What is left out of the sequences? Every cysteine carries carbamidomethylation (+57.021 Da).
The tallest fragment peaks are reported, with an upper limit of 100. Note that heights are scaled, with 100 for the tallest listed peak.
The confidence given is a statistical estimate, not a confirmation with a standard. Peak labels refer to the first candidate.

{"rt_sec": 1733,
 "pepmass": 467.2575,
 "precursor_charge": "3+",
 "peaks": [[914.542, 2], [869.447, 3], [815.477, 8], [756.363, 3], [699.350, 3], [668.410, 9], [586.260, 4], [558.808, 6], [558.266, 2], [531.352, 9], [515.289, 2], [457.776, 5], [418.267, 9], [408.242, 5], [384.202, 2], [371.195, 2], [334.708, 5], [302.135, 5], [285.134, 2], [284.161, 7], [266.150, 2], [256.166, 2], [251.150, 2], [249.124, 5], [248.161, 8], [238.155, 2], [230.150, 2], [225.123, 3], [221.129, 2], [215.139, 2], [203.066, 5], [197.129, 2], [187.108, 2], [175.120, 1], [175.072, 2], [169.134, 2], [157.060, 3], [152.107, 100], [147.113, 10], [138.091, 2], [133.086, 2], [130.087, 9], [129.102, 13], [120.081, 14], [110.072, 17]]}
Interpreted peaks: 147.113 -> y1 +K, 248.161 -> y2 +T, 418.267 -> y4 +GL, 531.352 -> y5 +L, 668.410 -> y6 +H, 334.708 -> y6^2, 815.477 -> y7 +F, 408.242 -> y7^2, 914.542 -> y8 +V, 457.776 -> y8^2, 515.289 -> y9^2 +D, 558.808 -> y10^2 +S, 284.161 -> b2 +SK(+68.03), 371.195 -> b3 +S, 129.102 -> y1-18, 130.087 -> y1-17, 230.150 -> y2-18, 266.150 -> b2-18, 256.166 -> a2, 175.072 -> int(SD-28), 197.129 -> int(LT-18), 203.066 -> int(SD), 215.139 -> int(LT), 251.150 -> int(HL), 285.134 -> int(FH), 302.135 -> int(SDV), 384.202 -> int(VFH), 110.072 -> H immonium, 120.081 -> F immonium
Putative peptide: SK(+68.03)SDVFHLGLTK
Estimated probability: 0.99
Calculated mass: 1398.7507 Da
Precursor mass error: -0.0 ppm
Source protein: Uridine phosphorylase (udp, P12758)
Measured neutral mass: 1398.751 Da
Order taken from the database: S1-K2, G9-L10

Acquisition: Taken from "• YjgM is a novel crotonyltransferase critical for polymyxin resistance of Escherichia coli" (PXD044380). The sample derives from Escherichia coli. Recorded for this sample: material: whole-cell protein; genotype: wild type; extract: crotonyl-lysine peptide enrichment. The proteins were cleaved with trypsin. MS instrument: Q Exactive | fragmentation: HCD.